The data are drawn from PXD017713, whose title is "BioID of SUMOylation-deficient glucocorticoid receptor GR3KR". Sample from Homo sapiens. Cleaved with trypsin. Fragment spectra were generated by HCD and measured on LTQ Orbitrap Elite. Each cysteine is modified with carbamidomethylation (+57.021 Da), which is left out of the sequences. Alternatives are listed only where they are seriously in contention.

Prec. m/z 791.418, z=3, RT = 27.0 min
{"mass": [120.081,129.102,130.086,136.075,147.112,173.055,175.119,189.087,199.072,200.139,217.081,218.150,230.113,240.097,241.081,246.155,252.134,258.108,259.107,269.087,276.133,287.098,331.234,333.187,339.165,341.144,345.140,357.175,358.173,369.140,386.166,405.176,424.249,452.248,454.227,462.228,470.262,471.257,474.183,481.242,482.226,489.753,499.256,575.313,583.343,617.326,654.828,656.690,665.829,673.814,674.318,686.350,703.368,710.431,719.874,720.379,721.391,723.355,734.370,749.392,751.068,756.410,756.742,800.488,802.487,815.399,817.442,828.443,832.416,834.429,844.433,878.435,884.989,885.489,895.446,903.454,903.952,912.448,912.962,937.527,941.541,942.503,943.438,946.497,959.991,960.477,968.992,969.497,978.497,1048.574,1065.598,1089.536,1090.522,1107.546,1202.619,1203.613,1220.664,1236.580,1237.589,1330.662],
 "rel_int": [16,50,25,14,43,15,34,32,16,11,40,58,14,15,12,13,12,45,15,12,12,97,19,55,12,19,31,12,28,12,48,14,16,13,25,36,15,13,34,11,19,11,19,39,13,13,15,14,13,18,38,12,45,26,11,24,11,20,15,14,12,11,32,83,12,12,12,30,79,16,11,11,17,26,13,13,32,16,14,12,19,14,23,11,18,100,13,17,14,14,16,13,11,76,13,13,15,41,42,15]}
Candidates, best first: no peptide assigned